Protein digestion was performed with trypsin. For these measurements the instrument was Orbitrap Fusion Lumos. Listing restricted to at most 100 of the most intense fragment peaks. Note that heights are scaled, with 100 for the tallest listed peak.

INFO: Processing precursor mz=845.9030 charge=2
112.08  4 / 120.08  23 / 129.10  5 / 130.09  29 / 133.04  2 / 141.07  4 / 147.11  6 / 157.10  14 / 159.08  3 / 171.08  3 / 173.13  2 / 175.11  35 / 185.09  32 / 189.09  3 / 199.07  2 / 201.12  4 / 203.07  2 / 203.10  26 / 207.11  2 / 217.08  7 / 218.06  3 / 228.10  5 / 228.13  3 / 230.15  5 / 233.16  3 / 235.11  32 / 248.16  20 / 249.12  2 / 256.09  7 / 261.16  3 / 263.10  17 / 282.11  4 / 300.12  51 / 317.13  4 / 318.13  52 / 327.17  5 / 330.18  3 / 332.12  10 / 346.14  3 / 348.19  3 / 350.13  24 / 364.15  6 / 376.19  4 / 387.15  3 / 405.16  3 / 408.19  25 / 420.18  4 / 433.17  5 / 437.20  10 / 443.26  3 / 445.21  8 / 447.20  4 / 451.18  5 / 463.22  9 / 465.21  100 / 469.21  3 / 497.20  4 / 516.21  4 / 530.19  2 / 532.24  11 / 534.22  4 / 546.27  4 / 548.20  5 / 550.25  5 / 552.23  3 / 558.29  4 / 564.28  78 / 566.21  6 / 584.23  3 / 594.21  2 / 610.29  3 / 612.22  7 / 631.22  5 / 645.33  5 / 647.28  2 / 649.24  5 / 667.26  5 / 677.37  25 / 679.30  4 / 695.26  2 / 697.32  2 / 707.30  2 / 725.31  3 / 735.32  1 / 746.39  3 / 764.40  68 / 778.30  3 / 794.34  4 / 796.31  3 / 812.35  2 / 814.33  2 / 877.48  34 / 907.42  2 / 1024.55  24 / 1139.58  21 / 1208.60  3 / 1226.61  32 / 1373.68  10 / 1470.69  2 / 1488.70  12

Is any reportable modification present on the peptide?
Yes, it bears carbamidomethylation on C13.

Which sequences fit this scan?
TTDFSDFLSIVGC(cam)TK
Confidence: confident

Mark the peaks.
147.11 -> y1 | 248.16 -> y2 | 408.19 -> y3 | 465.21 -> y4 | 564.28 -> y5 | 677.37 -> y6 | 764.40 -> y7 | 877.48 -> y8 | 1024.55 -> y9 | 1139.58 -> y10 | 1373.68 -> y12 | 1488.70 -> y13 | 203.10 -> b2 | 318.13 -> b3 | 552.23 -> b5 | 667.26 -> b6 | 814.33 -> b7 | 129.10 -> y1-H2O | 130.09 -> y1-NH3 | 230.15 -> y2-H2O | 546.27 -> y5-H2O | 746.39 -> y7-H2O | 1470.69 -> y13-H2O | 185.09 -> b2-H2O | 300.12 -> b3-H2O | 534.22 -> b5-H2O | 649.24 -> b6-H2O | 796.31 -> b7-H2O | 175.11 -> a2 | 157.10 -> int VG | 173.13 -> int LS-CO | 189.09 -> int TD-CO | 199.07 -> int TD-H2O | 201.12 -> int LS | 203.07 -> int SD | 207.11 -> int FS-CO | 217.08 -> int TD | 218.06 -> int GC(cam) | 233.16 -> int FL-CO | 235.11 -> int FS | 261.16 -> int FL | 263.10 -> int DF | 317.13 -> int VGC(cam) | 330.18 -> int FLS-H2O | 332.12 -> int DFS-H2O | 346.14 -> int TDF-H2O | 348.19 -> int FLS | 350.13 -> int DFS | 364.15 -> int TDF | 376.19 -> int DFL | 451.18 -> int TDFS | 463.22 -> int SDFL | 497.20 -> int FSDF | 120.08 -> imm(F) | 133.04 -> imm(C(cam))

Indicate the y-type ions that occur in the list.
y1, y2, y3, y4, y5, y6, y7, y8, y9, y10, y12 and y13.

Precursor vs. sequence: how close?
Theory gives m/z 845.9033; the error is then -0.3 ppm.

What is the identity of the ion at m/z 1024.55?
What appears at m/z 1024.55 is y9, namely the last 9 residues (FLSIVGCTK), charge 1+.